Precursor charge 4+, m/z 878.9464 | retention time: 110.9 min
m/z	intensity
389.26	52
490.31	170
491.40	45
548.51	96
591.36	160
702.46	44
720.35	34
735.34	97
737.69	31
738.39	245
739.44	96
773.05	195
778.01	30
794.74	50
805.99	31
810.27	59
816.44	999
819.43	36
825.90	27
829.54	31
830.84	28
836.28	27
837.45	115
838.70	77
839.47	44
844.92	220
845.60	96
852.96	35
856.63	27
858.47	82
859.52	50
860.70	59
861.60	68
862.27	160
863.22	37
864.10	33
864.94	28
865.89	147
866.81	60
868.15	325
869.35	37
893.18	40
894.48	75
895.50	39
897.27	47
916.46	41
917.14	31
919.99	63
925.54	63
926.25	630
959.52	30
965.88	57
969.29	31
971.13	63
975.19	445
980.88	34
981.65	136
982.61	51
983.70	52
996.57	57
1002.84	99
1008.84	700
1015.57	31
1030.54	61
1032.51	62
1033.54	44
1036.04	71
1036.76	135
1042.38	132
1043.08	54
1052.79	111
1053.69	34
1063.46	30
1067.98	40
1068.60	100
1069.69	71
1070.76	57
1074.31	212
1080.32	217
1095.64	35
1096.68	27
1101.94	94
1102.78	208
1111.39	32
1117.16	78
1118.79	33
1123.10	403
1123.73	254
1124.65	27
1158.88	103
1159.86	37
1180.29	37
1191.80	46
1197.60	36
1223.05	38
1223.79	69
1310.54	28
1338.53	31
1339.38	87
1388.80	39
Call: VVSKRDPAEIPWGDFGADYVIESSGVFTTLEK
Match probability: 99%
Runners-up: none found
Elemental formula: C160H242N38O51
Calculated monoisotopic mass: 3511.7511 Da
Mass error: +1.5 ppm
Matched intensity: 46%
Bonds covered: 14 of 31
Species: Pisum sativum
Neutral mass: 3511.756 Da
Order taken from the database: V1-I10, P11-D18, L30-E31
Fragment assignments:
389.26: y_3 +LEK
490.31: y_4 +T
591.36: y_5 +T
738.39: y_6 +F
837.45: y_7 +V
894.48: y_8 +G
981.65: y_9 +S
1068.60: y_10 +S
1197.60: y_11 +E
1095.64: b_10
548.51: b_10^2+
971.13: b_18^2+
1052.79: b_19^2+ +Y
1101.94: b_20^2+ +V
735.34: b_20^3+
1158.88: b_21^2+ +I
773.05: b_21^3+
926.25: b_26^3+
975.19: b_27^3+ +F
1008.84: b_28^3+ +T
1042.38: b_29^3+ +T
1123.10: b_31^3+ +LE
819.43: y_7-H2O
844.92: b_23^3+ or y_15^2+
739.44: y_6 M+1
895.50: y_8 M+1
1069.69: y_10 M+1
1096.68: b_10 M+1

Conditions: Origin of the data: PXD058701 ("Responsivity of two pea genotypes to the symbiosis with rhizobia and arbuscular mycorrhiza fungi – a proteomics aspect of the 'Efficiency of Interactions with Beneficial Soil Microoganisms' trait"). This one is from Lathyrus oleraceus. The study compares root proteome responses of a highly symbiotically responsive pea genotype (k-8274) and a low-responsive genotype (k-3358) grown in non-sterile soil. Plants were left uninoculated, given mineral nitrogen, inoculated with rhizobia, or co-inoculated with rhizobia and arbuscular mycorrhizal fungi, and roots were harvested after four weeks. This deposit holds only a subset of runs (control and rhizobia plus AMF). Experimental condition: strain: k-3358 (low responsive); material: root; treatment: non-inoculated control; time: 4 weeks growth; medium: non-sterile soil. Digestion was done with trypsin. How were the spectra acquired? On LTQ Orbitrap, using CID. Fragment masses are of low resolution, good to about 0.5 m/z.